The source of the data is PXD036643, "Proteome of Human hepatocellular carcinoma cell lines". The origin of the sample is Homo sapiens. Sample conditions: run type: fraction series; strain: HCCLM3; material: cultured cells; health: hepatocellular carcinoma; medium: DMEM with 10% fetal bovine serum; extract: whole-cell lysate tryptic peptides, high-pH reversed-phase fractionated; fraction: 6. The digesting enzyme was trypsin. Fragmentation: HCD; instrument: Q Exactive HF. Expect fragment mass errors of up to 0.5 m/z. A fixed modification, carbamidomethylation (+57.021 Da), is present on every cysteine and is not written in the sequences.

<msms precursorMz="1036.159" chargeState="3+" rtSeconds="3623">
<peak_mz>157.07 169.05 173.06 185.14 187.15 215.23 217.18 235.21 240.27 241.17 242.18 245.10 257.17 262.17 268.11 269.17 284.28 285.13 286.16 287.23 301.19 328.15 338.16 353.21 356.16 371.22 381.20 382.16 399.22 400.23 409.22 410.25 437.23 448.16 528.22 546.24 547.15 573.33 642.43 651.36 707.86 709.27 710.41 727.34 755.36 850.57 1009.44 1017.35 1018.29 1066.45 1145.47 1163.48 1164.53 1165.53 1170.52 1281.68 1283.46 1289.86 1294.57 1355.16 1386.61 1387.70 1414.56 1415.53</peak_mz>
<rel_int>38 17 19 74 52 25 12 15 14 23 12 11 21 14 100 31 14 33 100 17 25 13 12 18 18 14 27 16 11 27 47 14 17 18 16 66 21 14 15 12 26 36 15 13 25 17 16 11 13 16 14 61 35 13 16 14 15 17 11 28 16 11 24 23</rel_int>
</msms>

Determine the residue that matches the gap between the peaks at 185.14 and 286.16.
Observed difference: 101.02. Matching residue: threonine (T). Residue mass: 101.05.

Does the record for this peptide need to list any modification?
The answer is no.

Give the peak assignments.
y2+ +DK at 262.17, y3+ +F at 409.22, y4+ +H at 546.24, y5+ +Y at 709.27, y7++ +SV at 448.16, y8+ +N at 1009.44, y9+ +G at 1066.45, y10+ +P at 1163.48, y11+ +M at 1294.57, b2+ +LA at 185.14, b3+ +T at 286.16, b4+ +L at 399.22, b15++ at 850.57, y2-NH3+ at 245.10, y4-H2O+ at 528.22, b3-H2O+ at 268.11, b4-H2O+ at 381.20, a2+ at 157.07, a4+ at 371.22, y3+ iso1 at 410.25, y4+ iso1 at 547.15, y5+ iso1 at 710.41, y10+ iso1 at 1164.53

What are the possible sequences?
#1 LATLMSTEEGRPHFELMPGNSVYHFDK (0.99)

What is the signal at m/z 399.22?
The peak at m/z 399.22 comes from b4+, that is, the first 4 residues (LATL), charge 1+.

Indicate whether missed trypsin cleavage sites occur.
No missed sites.

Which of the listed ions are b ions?
b2, b3, b4 and b15.